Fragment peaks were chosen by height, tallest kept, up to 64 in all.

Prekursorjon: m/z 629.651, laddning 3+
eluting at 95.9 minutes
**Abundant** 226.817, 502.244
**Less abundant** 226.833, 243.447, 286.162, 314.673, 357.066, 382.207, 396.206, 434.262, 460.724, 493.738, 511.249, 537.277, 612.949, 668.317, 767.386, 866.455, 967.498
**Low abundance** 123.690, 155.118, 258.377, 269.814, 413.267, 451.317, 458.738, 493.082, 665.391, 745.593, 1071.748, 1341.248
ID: (+304.21)-EHGYETVVMGASFR
Certainty: firm
Molecular formula: C77[13C]7H128N20[15N]2O25S
Monoisotopic mass: 1885.9317 Da
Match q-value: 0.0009
Residues whose order the peaks leave open: G10-R14
Explained peaks: y5 537.277 | y6 +M 668.317 | y7 +V 767.386 | y8 +V 866.455 | y9 +T 967.498 | b1 +(+304.21)-E 434.262 | b2 2+ +H 286.162 | b3 2+ +G 314.673 | b4 2+ +Y 396.206 | b5 2+ +E 460.724 | b6 2+ +T 511.249 | b6-H2O 2+ 502.244

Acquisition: The protease here was trypsin. Recorded on Orbitrap Fusion Lumos.